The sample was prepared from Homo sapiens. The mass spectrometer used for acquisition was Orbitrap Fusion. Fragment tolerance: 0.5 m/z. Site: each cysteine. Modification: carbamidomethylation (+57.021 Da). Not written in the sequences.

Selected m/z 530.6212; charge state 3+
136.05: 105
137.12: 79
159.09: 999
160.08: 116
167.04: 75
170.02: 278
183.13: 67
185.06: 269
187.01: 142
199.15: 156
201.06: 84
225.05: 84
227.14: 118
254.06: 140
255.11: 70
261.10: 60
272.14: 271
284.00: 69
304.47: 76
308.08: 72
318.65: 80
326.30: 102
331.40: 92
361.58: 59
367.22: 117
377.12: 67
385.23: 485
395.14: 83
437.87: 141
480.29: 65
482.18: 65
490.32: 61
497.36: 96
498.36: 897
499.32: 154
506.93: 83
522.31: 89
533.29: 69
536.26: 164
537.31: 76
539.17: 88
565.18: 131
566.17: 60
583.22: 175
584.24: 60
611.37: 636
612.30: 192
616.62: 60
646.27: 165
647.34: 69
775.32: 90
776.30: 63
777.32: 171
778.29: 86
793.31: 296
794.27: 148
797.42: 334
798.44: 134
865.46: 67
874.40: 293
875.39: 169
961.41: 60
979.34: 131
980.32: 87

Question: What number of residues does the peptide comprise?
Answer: Its length is 13 residues.

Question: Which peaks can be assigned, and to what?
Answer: immonium W at 159.09, y1-H2O+ at 167.04, y1+ at 185.06, y2+ at 272.14, y3-H2O+ at 367.22, b3-H2O+ at 377.12, y3+ at 385.23, b3+ at 395.14, y4-H2O+ at 480.29, b4+ at 482.18, b8++ at 490.32, y4+ at 498.36, y4+ isotope at 499.32, b5-H2O+ at 565.18, b5-H2O+ isotope at 566.17, b5+ at 583.22, b5+ isotope at 584.24, y5+ at 611.37, y5+ isotope at 612.30, b7-H2O+ at 775.32, b7+ at 793.31, b7+ isotope at 794.27, y6+ at 797.42, y6+ isotope at 798.44, b8-H2O+ at 961.41, b8+ at 979.34, b8+ isotope at 980.32

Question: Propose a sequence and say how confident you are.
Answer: {"CPHSTPLWLLLSR(+10)": "99%"}

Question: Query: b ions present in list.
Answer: b3, b4, b5, b7 and b8.

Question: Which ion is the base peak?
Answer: Assignment for m/z 159.09: immonium W, i.e. the immonium ion of tryptophan.